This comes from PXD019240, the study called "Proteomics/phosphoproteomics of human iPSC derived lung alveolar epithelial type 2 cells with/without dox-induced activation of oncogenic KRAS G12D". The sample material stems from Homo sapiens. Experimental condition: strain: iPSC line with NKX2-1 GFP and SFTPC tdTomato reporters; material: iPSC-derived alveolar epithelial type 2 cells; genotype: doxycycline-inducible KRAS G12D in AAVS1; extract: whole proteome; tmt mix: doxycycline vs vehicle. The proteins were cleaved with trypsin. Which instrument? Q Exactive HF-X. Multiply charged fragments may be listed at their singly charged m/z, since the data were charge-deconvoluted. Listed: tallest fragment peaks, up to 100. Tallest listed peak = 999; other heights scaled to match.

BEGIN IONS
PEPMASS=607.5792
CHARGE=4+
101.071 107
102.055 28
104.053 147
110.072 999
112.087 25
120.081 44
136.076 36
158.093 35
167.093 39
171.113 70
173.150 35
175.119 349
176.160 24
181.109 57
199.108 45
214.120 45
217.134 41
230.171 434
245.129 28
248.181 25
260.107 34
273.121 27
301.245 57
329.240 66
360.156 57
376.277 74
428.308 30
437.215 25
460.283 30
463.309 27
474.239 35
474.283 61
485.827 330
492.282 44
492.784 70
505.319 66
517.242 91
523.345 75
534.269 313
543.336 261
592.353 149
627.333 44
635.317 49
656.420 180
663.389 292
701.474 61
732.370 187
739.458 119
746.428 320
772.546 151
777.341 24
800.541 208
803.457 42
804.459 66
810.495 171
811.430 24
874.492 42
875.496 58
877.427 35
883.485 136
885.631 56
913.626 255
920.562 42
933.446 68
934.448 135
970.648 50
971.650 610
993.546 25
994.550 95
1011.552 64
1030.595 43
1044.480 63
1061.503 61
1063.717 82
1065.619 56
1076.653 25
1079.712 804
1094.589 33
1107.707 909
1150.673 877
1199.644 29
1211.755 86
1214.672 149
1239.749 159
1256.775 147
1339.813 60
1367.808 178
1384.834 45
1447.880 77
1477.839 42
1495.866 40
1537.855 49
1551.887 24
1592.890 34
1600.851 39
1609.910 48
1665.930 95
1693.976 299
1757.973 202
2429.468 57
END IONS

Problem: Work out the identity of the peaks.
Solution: 175.119 -> y1+ +R, 437.215 -> y3+ +FD, 534.269 -> y4+ +P, 635.317 -> y5+ +T, 732.370 -> y6+ +P, 933.446 -> y9+ +GGS, 1061.503 -> y10+ +Q, 701.474 -> b2+ +[TMT6plex]-K[TMT6plex]N, 800.541 -> b3+ +V, 913.626 -> b4+ +L, 970.648 -> b5+ +G, 485.827 -> b5++, 1107.707 -> b6+ +H, 1551.887 -> b10+, 158.093 -> y1-NH3+, 273.121 -> y2-NH3+, 517.242 -> y4-NH3+, 1044.480 -> y10-NH3+, 1477.839 -> b9-NH3+, 772.546 -> a3+, 885.631 -> a4+, 1079.712 -> a6+, 360.156 -> internal-PFD, 101.071 -> imm(Q), 104.053 -> imm(M), 110.072 -> imm(H), 112.087 -> imm(R-NH3), 120.081 -> imm(F), 230.171 -> tag ion

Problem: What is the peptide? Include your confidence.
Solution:
1) [TMT6plex]-K[TMT6plex]NVLGHMQQGGSPTPFDR (prob. 99%)

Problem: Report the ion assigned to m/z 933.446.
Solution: m/z 933.446 is assigned as y9+, that is, the last 9 residues (GGSPTPFDR), charge 1+.